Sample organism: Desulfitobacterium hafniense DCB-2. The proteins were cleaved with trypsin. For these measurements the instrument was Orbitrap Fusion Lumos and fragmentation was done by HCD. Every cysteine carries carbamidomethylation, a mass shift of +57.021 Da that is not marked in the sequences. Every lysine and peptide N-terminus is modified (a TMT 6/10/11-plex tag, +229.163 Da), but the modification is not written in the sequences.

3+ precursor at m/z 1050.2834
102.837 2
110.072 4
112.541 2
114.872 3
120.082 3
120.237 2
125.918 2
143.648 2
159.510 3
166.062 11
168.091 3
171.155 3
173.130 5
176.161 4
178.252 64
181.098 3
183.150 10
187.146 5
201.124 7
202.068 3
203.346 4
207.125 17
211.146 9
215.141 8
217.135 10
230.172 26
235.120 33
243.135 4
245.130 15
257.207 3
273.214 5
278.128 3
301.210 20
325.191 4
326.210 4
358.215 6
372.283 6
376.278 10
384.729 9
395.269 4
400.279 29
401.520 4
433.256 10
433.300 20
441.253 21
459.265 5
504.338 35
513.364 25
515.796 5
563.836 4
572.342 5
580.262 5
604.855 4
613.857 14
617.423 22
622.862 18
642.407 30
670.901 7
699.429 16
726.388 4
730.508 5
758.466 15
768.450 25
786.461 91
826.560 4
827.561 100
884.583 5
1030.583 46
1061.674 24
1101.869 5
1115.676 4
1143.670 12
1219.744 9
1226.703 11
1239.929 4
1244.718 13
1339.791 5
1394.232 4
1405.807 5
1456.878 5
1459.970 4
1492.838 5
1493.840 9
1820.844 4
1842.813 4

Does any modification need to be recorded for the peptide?
No, nothing to report.

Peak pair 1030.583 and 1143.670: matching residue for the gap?
A gap of 113.087 fits leucine or isoleucine (L/I), residue mass 113.084.

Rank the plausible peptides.
AVIEGSPFITLVTVSADGTPHPIIAGK (very high, 99%)

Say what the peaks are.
{"110.072": "imm(H)", "120.082": "imm(F)", "173.130": "internal-VT-CO", "183.150": "internal-PI-CO", "187.146": "internal-IT-CO", "201.124": "internal-VT", "207.125": "internal-PH-CO", "211.146": "internal-PI", "215.141": "internal-IT", "217.135": "internal-PF-CO", "230.172": "whole tag", "235.120": "internal-PH", "243.135": "internal-IE", "245.130": "internal-PF", "273.214": "a1", "301.210": "b1", "358.215": "internal-PFI", "372.283": "a2", "376.278": "y1", "395.269": "internal-PIIA", "400.279": "b2", "433.300": "y2", "459.265": "internal-PFIT", "504.338": "y3", "513.364": "b3", "617.423": "y4", "642.407": "b4", "699.429": "b5", "730.508": "y5", "758.466": "a6", "768.450": "b6-H2O", "786.461": "b6", "827.561": "y6", "1030.583": "b8", "1061.674": "y8", "1115.676": "a9", "1143.670": "b9", "1219.744": "y10", "1226.703": "b10-H2O", "1244.718": "b10", "1339.791": "b11-H2O", "1405.807": "y12", "1456.878": "b12", "1492.838": "y13"}